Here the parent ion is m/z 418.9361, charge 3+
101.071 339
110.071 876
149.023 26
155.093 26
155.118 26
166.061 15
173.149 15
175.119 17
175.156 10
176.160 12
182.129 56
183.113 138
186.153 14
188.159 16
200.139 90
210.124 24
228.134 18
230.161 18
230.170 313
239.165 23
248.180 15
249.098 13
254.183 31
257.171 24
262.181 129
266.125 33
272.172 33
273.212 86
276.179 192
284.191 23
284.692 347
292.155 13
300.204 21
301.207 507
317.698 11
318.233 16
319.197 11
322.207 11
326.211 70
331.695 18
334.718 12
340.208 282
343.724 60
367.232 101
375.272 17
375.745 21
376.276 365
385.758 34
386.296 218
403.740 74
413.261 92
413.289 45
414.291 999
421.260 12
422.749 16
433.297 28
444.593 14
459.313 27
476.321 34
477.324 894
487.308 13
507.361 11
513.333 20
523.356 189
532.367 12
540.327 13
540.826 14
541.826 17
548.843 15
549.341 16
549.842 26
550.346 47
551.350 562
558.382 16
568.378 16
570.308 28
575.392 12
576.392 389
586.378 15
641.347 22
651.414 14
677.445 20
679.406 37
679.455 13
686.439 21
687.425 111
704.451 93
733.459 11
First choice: (tmt)-ALNLHTK(tmt) (confidence 0.70) or something unlisted (confidence 0.30)
Annotated peaks: 376.276 = y1 +K(tmt) | 477.324 = y2 +T | 239.165 = y2^2 | 421.260 = y5^2 +NLH | 301.207 = b1 +(tmt)-A | 414.291 = b2 +L | 459.313 = y2-H2O | 230.161 = y2-H2O^2 | 273.212 = a1 | 386.296 = a2 | 413.261 = prec-NH3^3 | 200.139 = LN-CO internal | 228.134 = LN internal | 110.071 = H immonium | 230.170 = whole tag

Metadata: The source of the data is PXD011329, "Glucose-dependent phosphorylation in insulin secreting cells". Sample organism: Rattus norvegicus. The study asks how glucose stimulation changes protein phosphorylation and kinase activity over time in insulin-secreting rat beta-cells. INS-1E cells were exposed to high glucose (16.7 mM) or kept at low glucose (2.5 mM) for 5, 30 and 60 min. Samples were TMT10plex-multiplexed, so each run holds several conditions, and both phospho-enriched and non-enriched fractions were analysed. Recorded for this sample: strain: INS-1E; material: cell lysate; medium: Krebs-Ringer bicarbonate HEPES buffer; multiplexed conditions: high glucose 16.7 mM and low glucose 2.5 mM at 5, 30 and 60 min. Digested with trypsin. Recorded on LTQ Orbitrap Elite.